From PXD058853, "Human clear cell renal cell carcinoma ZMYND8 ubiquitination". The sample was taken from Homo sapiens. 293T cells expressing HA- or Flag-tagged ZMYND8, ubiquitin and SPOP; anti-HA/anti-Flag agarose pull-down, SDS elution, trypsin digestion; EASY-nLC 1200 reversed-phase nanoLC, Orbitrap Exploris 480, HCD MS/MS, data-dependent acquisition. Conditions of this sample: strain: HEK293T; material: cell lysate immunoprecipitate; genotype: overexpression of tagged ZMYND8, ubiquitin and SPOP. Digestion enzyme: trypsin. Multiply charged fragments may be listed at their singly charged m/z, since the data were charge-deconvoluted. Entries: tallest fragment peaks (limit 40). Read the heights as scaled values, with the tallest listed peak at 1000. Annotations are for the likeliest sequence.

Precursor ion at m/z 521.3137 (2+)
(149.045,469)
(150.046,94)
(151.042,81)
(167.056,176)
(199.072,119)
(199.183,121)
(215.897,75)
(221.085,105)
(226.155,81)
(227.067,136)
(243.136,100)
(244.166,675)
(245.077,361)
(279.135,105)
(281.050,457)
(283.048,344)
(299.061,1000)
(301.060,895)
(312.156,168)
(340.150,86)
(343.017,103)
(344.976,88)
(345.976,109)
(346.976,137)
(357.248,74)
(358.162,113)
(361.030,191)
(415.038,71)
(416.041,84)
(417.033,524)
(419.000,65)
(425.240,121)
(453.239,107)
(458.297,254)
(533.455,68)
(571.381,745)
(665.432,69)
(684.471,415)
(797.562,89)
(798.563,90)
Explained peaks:
y2 +PK 244.166
y3 +L 357.248
y4 +T 458.297
y5 +L 571.381
y6 +I 684.471
b2 +ED 245.077
b3 +I 358.162
y2-H2O 226.155
b2-H2O 227.067
b3-H2O 340.150
b4-H2O 453.239
Ranked matches: {"EDIILTLPK": "99%"}
Chemical formula: C48H84N10O15
Theoretical neutral mass: 1040.6118 Da
Precursor mass error: +1.0 ppm
Explained intensity: 33%
Measured neutral mass: 1040.613 Da
Termini: one end was not made by the enzyme